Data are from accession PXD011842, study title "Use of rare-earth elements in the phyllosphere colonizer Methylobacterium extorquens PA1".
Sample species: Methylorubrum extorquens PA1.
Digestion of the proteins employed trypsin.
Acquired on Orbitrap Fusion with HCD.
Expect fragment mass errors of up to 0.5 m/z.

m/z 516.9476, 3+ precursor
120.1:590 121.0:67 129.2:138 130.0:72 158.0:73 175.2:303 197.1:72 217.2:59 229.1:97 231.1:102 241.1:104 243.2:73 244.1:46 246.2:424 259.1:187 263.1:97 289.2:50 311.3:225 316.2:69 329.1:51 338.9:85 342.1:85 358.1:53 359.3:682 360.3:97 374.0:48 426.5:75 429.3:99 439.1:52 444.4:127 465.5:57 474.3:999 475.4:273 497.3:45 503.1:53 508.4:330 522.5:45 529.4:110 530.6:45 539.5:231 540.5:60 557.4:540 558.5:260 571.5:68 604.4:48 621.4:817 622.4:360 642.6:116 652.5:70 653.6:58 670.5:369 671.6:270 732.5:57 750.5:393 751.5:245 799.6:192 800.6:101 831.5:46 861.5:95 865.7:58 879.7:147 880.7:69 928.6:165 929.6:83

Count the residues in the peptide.
Its length is 13 residues.

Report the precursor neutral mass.
The calculation (m/z − 1.00728) × 3 returns 1547.821 Da.

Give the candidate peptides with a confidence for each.
  KLDSLLEEFDIAR (0.99)

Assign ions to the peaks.
120.1 -> immonium F; 175.2 -> y1+; 246.2 -> y2+; 311.3 -> y5++; 359.3 -> y3+; 360.3 -> y3+ iso1; 444.4 -> b4+; 474.3 -> y4+; 475.4 -> y4+ iso1; 529.4 -> a5+ or b9-H2O++; 539.5 -> b5-H2O+; 540.5 -> b5-H2O+ iso1; 557.4 -> b5+; 558.5 -> b5+ iso1; 604.4 -> y5-NH3+; 621.4 -> y5+; 622.4 -> y5+ iso1; 670.5 -> b6+; 732.5 -> y6-H2O+; 750.5 -> y6+; 751.5 -> y6+ iso1; 799.6 -> b7+; 800.6 -> b7+ iso1; 861.5 -> y7-H2O+; 928.6 -> b8+; 929.6 -> b8+ iso1

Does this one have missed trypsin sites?
Cleavage was missed after K1, for a total of 1.

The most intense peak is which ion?
The peak at m/z 474.3 is y4+: the last 4 residues (DIAR), charge 1+.

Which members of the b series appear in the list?
b4, b5, b6, b7 and b8.